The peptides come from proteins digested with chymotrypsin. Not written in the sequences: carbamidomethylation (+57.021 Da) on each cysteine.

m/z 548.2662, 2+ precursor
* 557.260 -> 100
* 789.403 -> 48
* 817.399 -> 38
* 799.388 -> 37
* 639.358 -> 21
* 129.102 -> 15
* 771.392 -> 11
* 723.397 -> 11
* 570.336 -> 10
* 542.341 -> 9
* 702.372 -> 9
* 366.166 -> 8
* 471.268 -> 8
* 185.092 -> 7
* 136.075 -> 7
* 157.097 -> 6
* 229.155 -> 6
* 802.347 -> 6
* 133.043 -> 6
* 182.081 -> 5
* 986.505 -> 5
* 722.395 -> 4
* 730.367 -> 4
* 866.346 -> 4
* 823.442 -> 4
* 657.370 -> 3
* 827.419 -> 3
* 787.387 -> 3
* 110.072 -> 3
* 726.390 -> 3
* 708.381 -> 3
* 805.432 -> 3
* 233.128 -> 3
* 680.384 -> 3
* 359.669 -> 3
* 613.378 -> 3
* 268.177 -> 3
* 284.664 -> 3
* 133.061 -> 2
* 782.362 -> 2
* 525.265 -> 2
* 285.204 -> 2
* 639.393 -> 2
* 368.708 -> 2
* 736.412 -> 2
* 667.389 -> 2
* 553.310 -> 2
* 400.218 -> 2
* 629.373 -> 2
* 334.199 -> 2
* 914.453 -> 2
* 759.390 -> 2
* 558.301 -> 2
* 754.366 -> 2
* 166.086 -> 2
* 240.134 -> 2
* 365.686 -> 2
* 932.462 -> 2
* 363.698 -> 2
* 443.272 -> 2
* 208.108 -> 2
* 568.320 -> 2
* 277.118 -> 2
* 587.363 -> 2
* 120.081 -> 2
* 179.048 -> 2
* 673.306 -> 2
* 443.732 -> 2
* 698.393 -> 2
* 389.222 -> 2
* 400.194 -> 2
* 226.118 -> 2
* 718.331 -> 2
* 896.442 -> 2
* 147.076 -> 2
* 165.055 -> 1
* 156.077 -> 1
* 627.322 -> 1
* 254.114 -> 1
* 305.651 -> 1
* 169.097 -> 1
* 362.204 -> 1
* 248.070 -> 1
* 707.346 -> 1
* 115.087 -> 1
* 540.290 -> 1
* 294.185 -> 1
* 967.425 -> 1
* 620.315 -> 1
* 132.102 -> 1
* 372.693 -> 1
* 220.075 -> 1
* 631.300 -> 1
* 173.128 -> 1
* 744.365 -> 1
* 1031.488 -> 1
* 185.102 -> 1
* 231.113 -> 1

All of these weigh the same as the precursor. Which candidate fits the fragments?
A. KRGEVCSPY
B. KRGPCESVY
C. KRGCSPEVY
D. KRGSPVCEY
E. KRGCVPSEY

KRGEVCSPY, labeled A. The counts of b and y ions that match are 10 for A, 4 for B, 4 for C, 4 for D and 4 for E.

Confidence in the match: confident
Peak labels: 789.403 = a7; 817.399 = b7; 799.388 = b7-H2O; 570.336 = b5; 542.341 = a5; 702.372 = a6; 366.166 = y3; 471.268 = b4; 136.075 = immonium Y; 133.043 = immonium C(cam); 182.081 = y1; 730.367 = b6; 268.177 = b2-NH3; 285.204 = b2; 553.310 = b5-NH3; 914.453 = b8; 365.686 = b6++; 443.272 = a4; 400.194 = b7-H2O++; 896.442 = b8-H2O; 967.425 = y8